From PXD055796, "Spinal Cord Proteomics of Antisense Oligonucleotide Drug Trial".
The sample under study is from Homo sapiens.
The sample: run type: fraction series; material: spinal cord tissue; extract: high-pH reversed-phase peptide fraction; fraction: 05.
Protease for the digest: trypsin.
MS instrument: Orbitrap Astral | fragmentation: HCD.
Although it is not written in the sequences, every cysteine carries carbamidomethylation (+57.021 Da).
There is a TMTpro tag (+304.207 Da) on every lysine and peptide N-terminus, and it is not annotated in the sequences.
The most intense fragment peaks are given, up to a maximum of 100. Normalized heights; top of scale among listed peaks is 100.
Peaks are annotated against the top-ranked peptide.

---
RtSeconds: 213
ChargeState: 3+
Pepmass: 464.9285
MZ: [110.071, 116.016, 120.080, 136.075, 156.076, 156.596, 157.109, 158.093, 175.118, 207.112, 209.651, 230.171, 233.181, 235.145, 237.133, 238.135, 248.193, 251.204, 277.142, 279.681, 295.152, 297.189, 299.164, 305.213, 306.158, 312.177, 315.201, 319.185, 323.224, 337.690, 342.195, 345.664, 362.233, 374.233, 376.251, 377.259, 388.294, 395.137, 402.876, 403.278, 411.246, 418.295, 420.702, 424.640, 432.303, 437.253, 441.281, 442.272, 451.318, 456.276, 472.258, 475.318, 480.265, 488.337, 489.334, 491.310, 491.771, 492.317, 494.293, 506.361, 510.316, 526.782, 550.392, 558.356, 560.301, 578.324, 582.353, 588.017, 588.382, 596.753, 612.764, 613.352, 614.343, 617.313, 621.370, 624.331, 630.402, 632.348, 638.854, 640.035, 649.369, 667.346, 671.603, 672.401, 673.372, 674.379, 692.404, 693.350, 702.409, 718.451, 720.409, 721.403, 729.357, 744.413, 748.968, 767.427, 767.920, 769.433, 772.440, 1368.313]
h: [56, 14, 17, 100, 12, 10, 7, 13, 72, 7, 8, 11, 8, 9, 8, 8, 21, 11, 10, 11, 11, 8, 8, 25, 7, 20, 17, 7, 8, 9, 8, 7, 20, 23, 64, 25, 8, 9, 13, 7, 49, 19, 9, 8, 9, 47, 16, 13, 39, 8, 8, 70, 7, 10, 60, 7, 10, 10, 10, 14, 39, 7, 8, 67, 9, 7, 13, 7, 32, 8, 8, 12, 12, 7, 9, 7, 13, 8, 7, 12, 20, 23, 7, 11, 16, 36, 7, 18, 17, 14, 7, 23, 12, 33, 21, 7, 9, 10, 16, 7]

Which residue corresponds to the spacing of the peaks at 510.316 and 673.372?
The observed gap, 163.056, agrees with the residue mass of tyrosine (Y), 163.063.

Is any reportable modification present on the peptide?
None to report.

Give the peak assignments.
* 110.071 = imm H
* 136.075 = imm Y
* 157.109 = y1-H2O
* 158.093 = y1-NH3
* 175.118 = y1
* 295.152 = y2-NH3
* 305.213 = cleaved tag
* 312.177 = y2
* 376.251 = b1
* 395.137 = internal CAY
* 411.246 = y3
* 489.334 = b2
* 510.316 = y4
* 621.370 = a3
* 649.369 = b3
* 673.372 = y5
* 692.404 = a4
* 720.409 = b4
* 744.413 = y6

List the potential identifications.
ALCAYVVHR (confidence 99%)

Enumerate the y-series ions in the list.
y1, y2, y3, y4, y5 and y6.